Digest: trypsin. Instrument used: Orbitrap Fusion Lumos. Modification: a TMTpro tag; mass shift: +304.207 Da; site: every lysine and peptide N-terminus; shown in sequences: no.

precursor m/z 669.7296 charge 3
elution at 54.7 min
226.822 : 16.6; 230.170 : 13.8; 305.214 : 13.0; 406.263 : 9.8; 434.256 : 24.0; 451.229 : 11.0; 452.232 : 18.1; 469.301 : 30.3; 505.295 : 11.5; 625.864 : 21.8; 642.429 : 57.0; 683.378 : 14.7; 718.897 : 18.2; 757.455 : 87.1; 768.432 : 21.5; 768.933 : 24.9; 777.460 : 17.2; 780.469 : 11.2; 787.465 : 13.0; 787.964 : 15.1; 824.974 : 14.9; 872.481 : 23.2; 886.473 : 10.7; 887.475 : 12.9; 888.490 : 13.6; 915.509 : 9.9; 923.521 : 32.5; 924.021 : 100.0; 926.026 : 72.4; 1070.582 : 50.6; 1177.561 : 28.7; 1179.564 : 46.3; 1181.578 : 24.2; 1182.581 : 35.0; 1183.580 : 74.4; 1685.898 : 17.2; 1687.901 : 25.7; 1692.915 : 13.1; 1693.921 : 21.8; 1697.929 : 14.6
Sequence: EAKPTN[+0.9840]DAVLIAR
Estimated confidence: high, 99%
Close rivals: none found
Mods: deamidation on N6
Formula: C76[13C]14H153N19[15N]4O27
Monoisotopic mass: 2006.1657 Da
Mass error: +0.6 ppm
Intensity explained: 41%
Bond coverage: 9 of 12
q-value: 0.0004
Observed mass: 2006.167 Da
Stretches of unproven order: P4-T5, I11-R13
Ions assigned: 757.455 = y7, 642.429 = y6, 1070.582 = y10, 469.301 = b3++, 768.933 = b9++ M+1, 434.256 = b1, 872.481 = y8, 625.864 = b6++, 768.432 = b9++, 718.897 = b8++, 787.964 = y12++ M+1, 824.974 = b10++, 683.378 = b7++, 787.465 = y12++, 305.214 = whole tag, 505.295 = b2, 406.263 = a1